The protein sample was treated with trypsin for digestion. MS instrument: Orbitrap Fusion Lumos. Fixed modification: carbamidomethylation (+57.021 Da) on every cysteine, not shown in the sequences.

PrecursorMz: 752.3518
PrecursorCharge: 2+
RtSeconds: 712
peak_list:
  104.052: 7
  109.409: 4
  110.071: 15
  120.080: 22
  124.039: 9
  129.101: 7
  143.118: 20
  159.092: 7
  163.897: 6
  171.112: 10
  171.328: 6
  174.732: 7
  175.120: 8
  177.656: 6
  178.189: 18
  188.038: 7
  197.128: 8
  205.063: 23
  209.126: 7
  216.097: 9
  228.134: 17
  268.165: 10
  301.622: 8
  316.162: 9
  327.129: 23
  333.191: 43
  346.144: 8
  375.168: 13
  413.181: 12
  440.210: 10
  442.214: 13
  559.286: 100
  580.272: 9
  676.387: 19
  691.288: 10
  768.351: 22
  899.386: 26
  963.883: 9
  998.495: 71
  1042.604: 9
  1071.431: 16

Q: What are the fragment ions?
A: 333.191: y2, 559.286: y4, 998.495: y8, 171.112: b2, 228.134: b3, 375.168: b4, 129.101: y1-H2O, 316.162: y2-NH3, 442.214: y7-H2O 2+, 143.118: a2, 205.063: internal-GM(ox), 327.129: internal-PND, 413.181: internal-PEW, 440.210: internal-PNDI, 104.052: immonium M, 159.092: immonium W

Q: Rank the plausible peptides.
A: GIGM(ox)MPNDIPEWK - 90%; or GIGMM(ox)PNDIPEWK - 10%
Positional isomers that this scan does not fully resolve.

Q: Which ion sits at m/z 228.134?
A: The peak at m/z 228.134 belongs to b3, i.e. the first 3 residues (GIG), charge 1+.